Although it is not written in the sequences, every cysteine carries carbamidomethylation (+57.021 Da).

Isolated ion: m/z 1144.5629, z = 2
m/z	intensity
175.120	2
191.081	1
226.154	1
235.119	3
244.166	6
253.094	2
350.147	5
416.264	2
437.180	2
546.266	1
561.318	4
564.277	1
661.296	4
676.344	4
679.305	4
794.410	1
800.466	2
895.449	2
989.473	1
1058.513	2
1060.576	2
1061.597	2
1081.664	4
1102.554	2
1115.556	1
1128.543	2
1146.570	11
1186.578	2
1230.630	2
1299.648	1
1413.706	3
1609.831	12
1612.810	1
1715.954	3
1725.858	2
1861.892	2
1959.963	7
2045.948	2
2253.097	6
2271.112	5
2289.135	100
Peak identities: y2 +PK = 244.166; y8 = 794.410; y9 +T = 895.449; y10 +Y = 1058.513; y11 +Q = 1186.578; y12 +I = 1299.648; y13 +N = 1413.706; y15 +PV = 1609.831; y17 +HD = 1861.892; b5 = 564.277; b6 +D = 679.305; b9 +PVN = 989.473; b10 +I = 1102.554; b11 +Q = 1230.630; y2-18 = 226.154; b5-18 = 546.266; b6-18 = 661.296; internal PHD = 350.147; internal SPHD = 437.180
Matches:
1) ELSPHDPVNIQYTSGTTGFPK, probability 99%
Modified residues: none | Monoisotopic mass: 2287.1121 Da | Precursor mass error: -0.4 ppm | Bonds covered: 10 of 20 | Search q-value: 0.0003 | Protein: Long-chain-fatty-acid--CoA ligase (fadD, A0ABY3YXM3) | Observed mass: 2287.111 Da | Stretches of unproven order: E1-P4, P7-V8, S14-F19, P20-K21

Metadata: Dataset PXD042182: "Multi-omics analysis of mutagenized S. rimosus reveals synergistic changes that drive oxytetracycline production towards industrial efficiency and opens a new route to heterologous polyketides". The sample derives from Streptomyces rimosus subsp. rimosus. Experimental condition: material: cells. Cleavage enzyme: trypsin. Spectrometer: Q Exactive HF. Charge deconvolution was applied to those fragments whose charge was readable.